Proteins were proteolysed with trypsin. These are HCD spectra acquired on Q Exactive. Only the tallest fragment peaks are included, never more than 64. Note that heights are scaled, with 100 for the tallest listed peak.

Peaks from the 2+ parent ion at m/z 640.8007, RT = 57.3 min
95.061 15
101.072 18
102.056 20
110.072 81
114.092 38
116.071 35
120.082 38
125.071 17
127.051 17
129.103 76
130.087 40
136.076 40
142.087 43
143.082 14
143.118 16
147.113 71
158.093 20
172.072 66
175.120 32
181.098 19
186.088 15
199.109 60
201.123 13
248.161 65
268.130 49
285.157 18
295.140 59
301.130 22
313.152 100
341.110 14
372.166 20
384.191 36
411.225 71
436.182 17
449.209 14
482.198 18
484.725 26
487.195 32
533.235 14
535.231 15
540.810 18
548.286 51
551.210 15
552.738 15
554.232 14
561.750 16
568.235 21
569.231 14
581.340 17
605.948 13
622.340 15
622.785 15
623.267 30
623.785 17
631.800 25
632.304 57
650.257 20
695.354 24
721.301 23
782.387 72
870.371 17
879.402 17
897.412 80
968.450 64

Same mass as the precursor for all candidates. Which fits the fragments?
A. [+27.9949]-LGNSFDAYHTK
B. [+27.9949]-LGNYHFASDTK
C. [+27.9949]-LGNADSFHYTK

Answer: C

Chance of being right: 90%
Peaks accounted for:
- 110.07: imm H
- 114.09: a_1
- 120.08: imm F
- 129.10: y_1-H2O
- 130.09: y_1-NH3
- 136.08: imm Y
- 142.09: b_1
- 147.11: y_1
- 158.09: NA-CO internal
- 172.07: GN internal
- 181.10: b_2-H2O
- 186.09: NA internal
- 199.11: b_2
- 248.16: y_2
- 285.16: a_3
- 295.14: b_3-H2O
- 301.13: HY internal
- 313.15: b_3
- 372.17: SFH internal
- 384.19: b_4
- 411.23: y_3
- 449.21: y_7²⁺
- 484.73: y_8²⁺
- 487.20: DSFH internal
- 533.24: y_9-NH3²⁺
- 535.23: SFHY internal
- 548.29: y_4
- 561.75: y_10-NH3²⁺
- 568.24: b_6-H2O
- 631.80: parent-H2O²⁺
- 695.35: y_5
- 782.39: y_6
- 870.37: b_8
- 879.40: y_7-H2O
- 897.41: y_7
- 968.45: y_8